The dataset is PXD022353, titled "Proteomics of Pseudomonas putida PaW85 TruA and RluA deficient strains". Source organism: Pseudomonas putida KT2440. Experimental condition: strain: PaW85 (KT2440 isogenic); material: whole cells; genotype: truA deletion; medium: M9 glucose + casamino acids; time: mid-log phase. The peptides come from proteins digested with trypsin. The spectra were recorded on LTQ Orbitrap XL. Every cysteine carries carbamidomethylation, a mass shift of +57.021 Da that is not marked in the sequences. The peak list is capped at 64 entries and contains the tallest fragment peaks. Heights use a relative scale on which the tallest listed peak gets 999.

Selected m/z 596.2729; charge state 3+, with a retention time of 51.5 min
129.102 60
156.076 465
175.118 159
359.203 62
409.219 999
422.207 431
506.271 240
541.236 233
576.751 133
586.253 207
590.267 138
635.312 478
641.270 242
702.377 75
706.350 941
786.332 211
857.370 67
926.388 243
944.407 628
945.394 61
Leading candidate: ARQDDAEASHAEFPSR (0.99)
Intensity explained: 73%
Bonds covered: 9 of 15
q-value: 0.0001
Observed mass: 1785.797 Da
Order not shown by the fragments: A1-D5, A6-E7, P14-S15
Identified fragments:
- 175.118: y1
- 359.203: y3
- 506.271: y4
- 635.312: y5
- 706.350: y6
- 422.207: y7^2
- 586.253: b5
- 786.332: b7
- 857.370: b8
- 944.407: b9
- 541.236: b10^2
- 576.751: b11^2
- 641.270: b12^2
- 926.388: b9-H2O
- 590.267: precursor-H2O^3